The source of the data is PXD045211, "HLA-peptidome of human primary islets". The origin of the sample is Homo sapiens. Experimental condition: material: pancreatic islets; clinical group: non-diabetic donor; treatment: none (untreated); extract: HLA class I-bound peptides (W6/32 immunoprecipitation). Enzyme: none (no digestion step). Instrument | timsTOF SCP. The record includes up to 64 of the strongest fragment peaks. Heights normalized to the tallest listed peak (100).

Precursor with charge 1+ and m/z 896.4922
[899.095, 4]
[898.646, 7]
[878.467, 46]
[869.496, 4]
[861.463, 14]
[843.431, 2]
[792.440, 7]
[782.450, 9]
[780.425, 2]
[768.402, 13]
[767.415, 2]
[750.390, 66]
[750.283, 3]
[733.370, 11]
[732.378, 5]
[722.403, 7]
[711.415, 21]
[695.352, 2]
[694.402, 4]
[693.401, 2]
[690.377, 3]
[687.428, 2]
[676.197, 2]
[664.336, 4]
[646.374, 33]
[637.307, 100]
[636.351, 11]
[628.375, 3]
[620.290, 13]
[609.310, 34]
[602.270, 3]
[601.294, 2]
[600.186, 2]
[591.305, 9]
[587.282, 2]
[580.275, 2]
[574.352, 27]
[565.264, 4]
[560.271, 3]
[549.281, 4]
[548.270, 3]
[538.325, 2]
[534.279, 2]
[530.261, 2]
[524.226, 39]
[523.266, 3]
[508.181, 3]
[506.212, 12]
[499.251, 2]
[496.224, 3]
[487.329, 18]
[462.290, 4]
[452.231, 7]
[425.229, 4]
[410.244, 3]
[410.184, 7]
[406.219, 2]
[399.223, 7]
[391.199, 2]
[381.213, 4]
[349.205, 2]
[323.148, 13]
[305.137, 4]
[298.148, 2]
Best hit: NAHSNILK
Posterior probability: 0.99
Chemical formula: C38H65N13O12
Bonds covered: 7 of 7
Source protein: MICOS complex subunit MIC60 (IMMT, Q16891)
Taxon: Homo sapiens
Neutral mass: 895.485 Da
Residues the ladder does not order: none
Fragment ions:
  487.329 y4
  574.352 y5
  711.415 y6
  782.450 y7
  323.148 b3
  410.184 b4
  524.226 b5
  637.307 b6
  750.390 b7
  693.401 y6-H2O
  694.402 y6-NH3
  506.212 b5-H2O
  620.290 b6-NH3
  732.378 b7-H2O
  733.370 b7-NH3
  496.224 a5
  609.310 a6
  722.403 a7
  878.467 parent-H2O
  452.231 int HSNI